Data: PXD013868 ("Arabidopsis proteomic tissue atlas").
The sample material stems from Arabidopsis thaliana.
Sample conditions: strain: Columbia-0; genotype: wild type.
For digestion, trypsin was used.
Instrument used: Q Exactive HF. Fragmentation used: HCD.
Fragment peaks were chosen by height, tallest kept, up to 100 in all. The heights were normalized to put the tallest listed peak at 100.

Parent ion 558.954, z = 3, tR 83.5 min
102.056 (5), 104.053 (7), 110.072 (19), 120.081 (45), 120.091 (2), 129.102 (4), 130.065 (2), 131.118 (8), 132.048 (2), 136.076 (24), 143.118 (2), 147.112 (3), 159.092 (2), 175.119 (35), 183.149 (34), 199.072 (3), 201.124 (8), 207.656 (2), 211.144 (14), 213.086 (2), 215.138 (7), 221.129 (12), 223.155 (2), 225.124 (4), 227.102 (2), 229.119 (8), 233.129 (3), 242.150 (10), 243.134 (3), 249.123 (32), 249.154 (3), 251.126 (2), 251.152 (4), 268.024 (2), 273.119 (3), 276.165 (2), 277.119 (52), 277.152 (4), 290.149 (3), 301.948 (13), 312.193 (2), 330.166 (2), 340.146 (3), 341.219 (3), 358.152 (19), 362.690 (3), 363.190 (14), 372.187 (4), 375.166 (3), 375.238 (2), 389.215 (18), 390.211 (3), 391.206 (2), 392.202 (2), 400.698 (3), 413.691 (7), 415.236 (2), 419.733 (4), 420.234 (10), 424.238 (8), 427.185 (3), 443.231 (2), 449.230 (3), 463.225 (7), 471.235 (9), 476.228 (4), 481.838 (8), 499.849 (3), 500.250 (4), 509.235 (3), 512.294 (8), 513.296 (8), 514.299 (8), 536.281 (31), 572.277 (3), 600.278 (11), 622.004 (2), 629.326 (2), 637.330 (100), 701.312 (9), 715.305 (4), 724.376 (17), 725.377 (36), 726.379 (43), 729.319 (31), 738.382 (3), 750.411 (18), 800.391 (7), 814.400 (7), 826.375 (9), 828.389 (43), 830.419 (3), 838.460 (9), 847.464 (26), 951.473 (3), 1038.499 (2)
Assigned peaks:
ion	m/z
E immonium	102.06
H immonium	110.07
F immonium	120.08
Y immonium	136.08
y1	175.12
int. PI-CO	183.15
int. EV-CO	201.12
int. PI	211.14
int. IT	215.14
int. TF-CO	221.13
int. HI-CO	223.16
int. IE-H2O	225.12
int. EV	229.12
int. IE	243.13
int. TF	249.12
int. HI	251.15
y2-NH3	273.12
y2	290.15
int. PIT	312.19
b3	358.15
y3-NH3	372.19
y3	389.22
y7-H2O^2+	415.24
y7^2+	424.24
b8^2+	463.23
b4	471.24
int. HIEE	509.24
y4	536.28
b5	600.28
y5	637.33
b6	729.32
y6	750.41
a7	800.39
b7	828.39
y7	847.46
Leading candidate: GYHIEEVPITFVDR (confident, 99%)
Elemental formula: C77H115N19O23; Matched intensity: 60%; Bond coverage: 11 of 13; Measured neutral mass: 1673.840 Da; Order taken from the database: G1-H3